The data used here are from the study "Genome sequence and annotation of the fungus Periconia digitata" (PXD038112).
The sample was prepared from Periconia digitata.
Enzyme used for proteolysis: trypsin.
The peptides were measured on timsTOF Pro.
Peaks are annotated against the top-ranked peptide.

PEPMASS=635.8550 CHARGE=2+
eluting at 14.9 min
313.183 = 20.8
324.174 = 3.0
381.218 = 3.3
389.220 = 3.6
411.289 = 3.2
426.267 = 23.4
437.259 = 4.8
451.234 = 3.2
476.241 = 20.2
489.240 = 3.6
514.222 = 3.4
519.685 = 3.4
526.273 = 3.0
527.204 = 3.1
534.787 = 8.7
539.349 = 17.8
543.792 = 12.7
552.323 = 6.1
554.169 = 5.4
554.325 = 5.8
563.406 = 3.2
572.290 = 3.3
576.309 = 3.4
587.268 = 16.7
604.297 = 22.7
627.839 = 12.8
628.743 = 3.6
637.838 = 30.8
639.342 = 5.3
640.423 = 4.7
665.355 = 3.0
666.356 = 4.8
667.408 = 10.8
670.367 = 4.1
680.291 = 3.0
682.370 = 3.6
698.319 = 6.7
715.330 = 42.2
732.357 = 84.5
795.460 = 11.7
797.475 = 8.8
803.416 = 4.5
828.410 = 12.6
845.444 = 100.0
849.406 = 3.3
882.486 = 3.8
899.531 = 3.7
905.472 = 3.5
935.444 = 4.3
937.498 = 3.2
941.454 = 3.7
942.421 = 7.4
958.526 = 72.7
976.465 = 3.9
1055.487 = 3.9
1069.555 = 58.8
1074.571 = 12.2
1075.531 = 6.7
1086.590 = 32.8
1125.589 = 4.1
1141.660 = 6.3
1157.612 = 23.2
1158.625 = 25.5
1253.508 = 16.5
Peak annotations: 476.241 [y4]; 604.297 [y5 +Q]; 732.357 [y6 +Q]; 845.444 [y7 +L]; 958.526 [y8 +I]; 1086.590 [y9 +Q]; 543.792 [y9^2]; 1157.612 [y10 +A]; 313.183 [b3 +IAQ]; 426.267 [b4 +I]; 539.349 [b5 +L]; 667.408 [b6 +Q]; 795.460 [b7 +Q]; 882.486 [b8 +S]; 587.268 [y5-NH3]; 715.330 [y6-NH3]; 828.410 [y7-NH3]; 1069.555 [y9-NH3]; 534.787 [y9-H2O^2]; 1158.625 [y10 isotope]
What it could be: {"IAQILQQSQNK": "99%"}
Calculated monoisotopic mass: 1269.7041 Da | Mass error: -6.8 ppm | Bonds covered: 8 of 10 | Organism: Periconia digitata | Peptide ends: one end was not made by the enzyme